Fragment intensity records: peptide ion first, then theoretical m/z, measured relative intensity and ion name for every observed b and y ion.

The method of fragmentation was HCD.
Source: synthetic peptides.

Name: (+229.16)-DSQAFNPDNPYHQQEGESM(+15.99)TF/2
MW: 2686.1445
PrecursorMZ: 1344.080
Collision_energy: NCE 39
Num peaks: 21
166.086 1 y_1
267.134 3 y_2
345.197 40 b_1
432.229 22 b_2
560.288 63 b_3
631.325 68 b_4
778.393 54 b_5
808.371 7 b_12++
872.400 9 b_13++
892.436 100 b_6
936.429 4 b_14++
989.489 7 b_7
1000.950 3 b_15++
1029.461 2 b_16++
1093.982 3 b_17++
1104.516 32 b_8
1128.469 3 y_19++
1209.484 2 y_10
1218.559 31 b_9
1315.612 3 b_10
1478.675 6 b_11

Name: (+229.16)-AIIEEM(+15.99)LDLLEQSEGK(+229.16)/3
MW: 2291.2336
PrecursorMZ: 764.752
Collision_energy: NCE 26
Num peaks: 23
376.276 31 y_1
389.219 11 y_5++
414.291 8 b_2
433.297 100 y_2
453.740 6 y_6++
510.282 5 y_7++
527.375 20 b_3
562.340 66 y_3
566.824 6 y_8++
649.372 100 y_4
656.418 23 b_4
777.430 62 y_5
785.461 23 b_5
906.473 71 y_6
932.496 23 b_6
1019.557 18 y_7
1045.580 9 b_7
1132.641 5 y_8
1160.607 66 b_8
1247.668 3 y_9
1273.691 48 b_9
1386.775 23 b_10
1515.818 15 b_11

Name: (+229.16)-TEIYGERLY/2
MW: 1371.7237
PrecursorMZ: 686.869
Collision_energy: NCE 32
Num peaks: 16
182.081 13 y_1
295.165 13 y_2
331.218 21 b_1
451.266 31 y_3
460.260 58 b_2
539.790 100 b_7++
573.345 58 b_3
580.309 1 y_4
596.332 17 b_8++
637.330 16 y_5
736.408 52 b_4
793.429 31 b_5
800.394 26 y_6
913.478 32 y_7
922.472 39 b_6
1042.520 25 y_8